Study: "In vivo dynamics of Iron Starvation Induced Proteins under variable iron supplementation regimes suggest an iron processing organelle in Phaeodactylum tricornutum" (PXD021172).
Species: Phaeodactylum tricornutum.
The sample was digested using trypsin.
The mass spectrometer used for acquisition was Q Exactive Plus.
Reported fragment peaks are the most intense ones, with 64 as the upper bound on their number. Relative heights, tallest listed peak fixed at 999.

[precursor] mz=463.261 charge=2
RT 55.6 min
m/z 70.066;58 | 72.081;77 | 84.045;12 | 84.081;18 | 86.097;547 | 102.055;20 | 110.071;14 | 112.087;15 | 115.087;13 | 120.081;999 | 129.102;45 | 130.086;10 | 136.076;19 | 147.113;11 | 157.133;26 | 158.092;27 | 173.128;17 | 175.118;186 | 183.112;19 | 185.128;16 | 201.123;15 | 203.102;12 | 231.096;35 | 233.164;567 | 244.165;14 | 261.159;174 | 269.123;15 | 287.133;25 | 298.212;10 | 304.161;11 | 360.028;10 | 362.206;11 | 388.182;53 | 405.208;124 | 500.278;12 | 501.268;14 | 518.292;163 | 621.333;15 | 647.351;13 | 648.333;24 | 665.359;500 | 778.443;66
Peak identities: 175.118 [y1 +R]; 304.161 [y2 +E]; 405.208 [y3 +T]; 518.292 [y4 +L]; 665.359 [y5 +F]; 778.443 [y6 +L]; 261.159 [b2 +FL]; 158.092 [y1-17]; 287.133 [y2-17]; 388.182 [y3-17]; 500.278 [y4-18]; 501.268 [y4-17]; 647.351 [y5-18]; 648.333 [y5-17]; 233.164 [a2]; 203.102 [TE-28 internal]; 231.096 [TE internal]; 362.206 [FLT internal]; 84.045 [Imm-E-18]; 86.097 [Imm-L/I]; 102.055 [Imm-E]; 112.087 [Imm-R-17]; 120.081 [Imm-F]
Top candidate: FLFLTER
Reliability: 0.99
Other candidates: none in contention
PTMs: none
Molecular formula: C45H68N10O11
Calculated mass: 924.5069 Da
Matched intensity: 90%
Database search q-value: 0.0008
Source protein: Uncharacterized protein (PTTT1_LOCUS33242, A0A8J9T7E9)
Taxon: Phaeodactylum tricornutum
Residues the ladder does not order: none